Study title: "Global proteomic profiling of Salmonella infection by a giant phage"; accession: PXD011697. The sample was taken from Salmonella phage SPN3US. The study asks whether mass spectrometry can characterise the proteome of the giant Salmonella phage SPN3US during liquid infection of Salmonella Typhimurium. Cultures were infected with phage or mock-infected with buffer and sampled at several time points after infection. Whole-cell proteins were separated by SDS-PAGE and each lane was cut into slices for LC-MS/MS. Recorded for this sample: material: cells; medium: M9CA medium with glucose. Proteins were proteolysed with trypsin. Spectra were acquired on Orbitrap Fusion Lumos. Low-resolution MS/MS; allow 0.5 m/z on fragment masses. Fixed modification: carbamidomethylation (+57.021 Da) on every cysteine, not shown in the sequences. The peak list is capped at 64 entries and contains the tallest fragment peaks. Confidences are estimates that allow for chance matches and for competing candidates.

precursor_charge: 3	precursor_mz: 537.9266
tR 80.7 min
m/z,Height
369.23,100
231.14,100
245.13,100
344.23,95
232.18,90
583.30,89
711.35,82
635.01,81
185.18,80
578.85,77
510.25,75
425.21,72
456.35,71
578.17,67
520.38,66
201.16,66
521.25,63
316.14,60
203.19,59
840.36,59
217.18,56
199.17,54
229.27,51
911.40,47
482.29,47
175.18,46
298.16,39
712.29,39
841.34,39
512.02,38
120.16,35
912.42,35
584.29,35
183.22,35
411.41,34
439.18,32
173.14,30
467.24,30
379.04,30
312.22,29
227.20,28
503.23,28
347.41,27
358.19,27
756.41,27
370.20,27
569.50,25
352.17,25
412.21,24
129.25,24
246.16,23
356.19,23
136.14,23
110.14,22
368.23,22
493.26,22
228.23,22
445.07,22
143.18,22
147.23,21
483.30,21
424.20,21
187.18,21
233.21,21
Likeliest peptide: DDLLDEAEQTLHGR
Confidence: almost certain
Modified residues: none
Monoisotopic mass: 1610.7536 Da
Share of listed intensity explained: 45%
Cleavages seen: 11 of 13
From protein: Uncharacterized protein (SPN3US_0056, G5DEE9)
Organism: Salmonella phage
Residues whose order the peaks leave open: D5-E6
Interpreted peaks: 175.18 [y1], 232.18 [y2], 369.23 [y3], 482.29 [y4], 583.30 [y5], 711.35 [y6], 356.19 [y6 2+], 840.36 [y7], 911.40 [y8], 456.35 [y8 2+], 578.17 [y10 2+], 635.01 [y11 2+], 231.14 [b2], 344.23 [b3], 352.17 [y3-NH3], 569.50 [y10-H2O 2+], 316.14 [a3], 110.14 [Imm-H], 370.20 [y3 iso1], 584.29 [y5 iso1], 712.29 [y6 iso1], 841.34 [y7 iso1], 912.42 [y8 iso1]